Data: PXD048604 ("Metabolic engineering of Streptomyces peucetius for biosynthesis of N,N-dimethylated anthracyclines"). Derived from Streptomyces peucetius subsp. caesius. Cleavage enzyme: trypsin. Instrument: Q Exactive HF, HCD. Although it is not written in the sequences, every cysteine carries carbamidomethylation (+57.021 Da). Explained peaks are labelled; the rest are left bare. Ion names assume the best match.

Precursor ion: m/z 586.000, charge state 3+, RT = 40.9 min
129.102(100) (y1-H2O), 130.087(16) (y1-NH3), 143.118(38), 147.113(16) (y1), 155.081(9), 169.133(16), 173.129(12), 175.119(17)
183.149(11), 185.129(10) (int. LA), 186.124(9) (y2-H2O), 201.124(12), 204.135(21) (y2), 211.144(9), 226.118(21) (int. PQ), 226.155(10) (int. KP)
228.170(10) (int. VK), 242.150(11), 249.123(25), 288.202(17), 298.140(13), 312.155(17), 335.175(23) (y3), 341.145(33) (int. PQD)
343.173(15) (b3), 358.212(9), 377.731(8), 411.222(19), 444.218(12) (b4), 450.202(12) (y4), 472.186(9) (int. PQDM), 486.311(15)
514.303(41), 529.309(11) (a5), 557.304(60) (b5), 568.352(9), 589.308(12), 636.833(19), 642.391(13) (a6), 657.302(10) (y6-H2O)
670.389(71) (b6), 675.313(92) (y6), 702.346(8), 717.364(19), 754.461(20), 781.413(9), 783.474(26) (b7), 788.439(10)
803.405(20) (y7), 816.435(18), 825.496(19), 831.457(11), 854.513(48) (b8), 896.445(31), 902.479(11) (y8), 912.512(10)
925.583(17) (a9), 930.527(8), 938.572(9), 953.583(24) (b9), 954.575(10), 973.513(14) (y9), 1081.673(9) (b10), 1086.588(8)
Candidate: RADTLILAVKPQDMGK (prob. 0.99)
Chemical formula: C76H134N22O23S | Intensity explained: 58% | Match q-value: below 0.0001 | Protein match: Pyrroline-5-carboxylate reductase (proC, A0ABY6ID31) | Location: 61-76 | Species: Streptomyces peucetius | Measured neutral mass: 1754.978 Da